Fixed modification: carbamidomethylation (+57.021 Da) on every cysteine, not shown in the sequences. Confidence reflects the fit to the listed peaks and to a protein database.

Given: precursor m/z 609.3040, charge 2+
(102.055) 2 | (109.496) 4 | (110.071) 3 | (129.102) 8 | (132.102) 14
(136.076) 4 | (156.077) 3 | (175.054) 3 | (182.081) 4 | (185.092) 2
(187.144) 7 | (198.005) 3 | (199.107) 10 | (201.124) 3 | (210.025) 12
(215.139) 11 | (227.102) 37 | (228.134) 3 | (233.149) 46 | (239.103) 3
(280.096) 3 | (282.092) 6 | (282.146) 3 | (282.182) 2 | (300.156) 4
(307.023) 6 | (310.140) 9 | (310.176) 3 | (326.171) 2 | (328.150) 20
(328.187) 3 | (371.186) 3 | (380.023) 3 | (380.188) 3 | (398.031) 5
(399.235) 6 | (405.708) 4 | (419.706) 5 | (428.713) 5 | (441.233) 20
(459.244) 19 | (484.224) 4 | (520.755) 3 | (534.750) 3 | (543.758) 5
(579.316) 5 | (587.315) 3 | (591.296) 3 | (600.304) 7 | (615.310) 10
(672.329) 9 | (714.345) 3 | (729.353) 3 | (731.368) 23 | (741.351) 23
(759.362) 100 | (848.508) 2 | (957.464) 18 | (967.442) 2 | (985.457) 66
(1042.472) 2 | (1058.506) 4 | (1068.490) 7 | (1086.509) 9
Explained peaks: y1 +L = 132.102, y2 +T = 233.149, y4 +PE = 459.244, b3 +RLE = 399.235, b5 +SE = 615.310, b6 +G = 672.329, b7 +S = 759.362, b7^2 = 380.188, b8^2 +P = 428.713, b9 +E = 985.457, b10 +T = 1086.509, b10^2 = 543.758, y2-18 = 215.139, y4-18 = 441.233, b7-18 = 741.351, b8-18^2 = 419.706, b9-18 = 967.442, b9-18^2 = 484.224, b10-18 = 1068.490, b10-18^2 = 534.750, a5 = 587.315, a7 = 731.368, a9 = 957.464, a10 = 1058.506, precursor-18^2 = 600.304, int. SP = 185.092, int. PE-28 = 199.107, int. PE = 227.102, int. PET-18 = 310.140, int. PET = 328.150, imm E = 102.055
Suggested sequence: RLESEGSPETL (prob. 99%)
Precursor mass error: -0.1 ppm
Bond coverage: 7 of 10
Taxon: Homo sapiens
Neutral mass: 1216.593 Da
Residues whose order the peaks leave open: R1-E3, S4-E5

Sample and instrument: Source organism: Homo sapiens. Sample conditions: material: prefrontal cortex, sarkosyl-insoluble filament extract; clinical group: FTLD-TDP type C; extract: sarkosyl-insoluble, chymotrypsin digest; fraction: 1. The digestion used chymotrypsin. Recorded with HCD fragmentation (instrument: Q Exactive Plus).